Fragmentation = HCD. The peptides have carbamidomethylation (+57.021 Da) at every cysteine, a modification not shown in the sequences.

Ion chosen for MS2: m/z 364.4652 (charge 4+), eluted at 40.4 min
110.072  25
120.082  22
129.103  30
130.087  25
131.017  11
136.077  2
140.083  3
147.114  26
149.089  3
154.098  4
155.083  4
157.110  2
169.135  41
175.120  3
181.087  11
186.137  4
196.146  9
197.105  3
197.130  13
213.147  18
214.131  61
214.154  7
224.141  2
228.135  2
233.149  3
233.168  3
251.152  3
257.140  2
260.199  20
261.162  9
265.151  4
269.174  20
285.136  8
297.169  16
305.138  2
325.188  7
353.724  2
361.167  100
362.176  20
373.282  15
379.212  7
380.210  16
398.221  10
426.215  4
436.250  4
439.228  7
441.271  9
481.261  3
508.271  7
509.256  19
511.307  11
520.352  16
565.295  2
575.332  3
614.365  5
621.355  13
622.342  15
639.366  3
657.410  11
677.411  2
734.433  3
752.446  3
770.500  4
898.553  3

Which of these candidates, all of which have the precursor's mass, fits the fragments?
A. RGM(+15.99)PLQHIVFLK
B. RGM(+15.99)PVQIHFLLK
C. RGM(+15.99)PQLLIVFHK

The peptide is RGM(+15.99)PVQIHFLLK (B).

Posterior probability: 0.99
Interpreted peaks:
m/z 110.072: Imm-H
m/z 120.082: Imm-F
m/z 129.103: y1-H2O
m/z 130.087: y1-NH3
m/z 147.114: y1
m/z 169.135: int PV-CO
m/z 181.087: b3++
m/z 186.137: a2
m/z 197.105: b2-NH3
m/z 197.130: int PV
m/z 214.131: b2
m/z 228.135: int VQ
m/z 233.168: int FL-CO
m/z 251.152: int IH
m/z 257.140: int HF-CO
m/z 260.199: y2
m/z 261.162: int FL
m/z 285.136: int HF
m/z 297.169: b3-CH4SO
m/z 325.188: int PVQ
m/z 361.167: b3
m/z 373.282: y3
m/z 379.212: int QIH
m/z 398.221: int IHF
m/z 441.271: y7-NH3++
m/z 511.307: int IHFL
m/z 520.352: y4
m/z 575.332: int PVQIH
m/z 621.355: y10++
m/z 657.410: y5
m/z 734.433: b7-CH4SO
m/z 770.500: y6
m/z 898.553: y7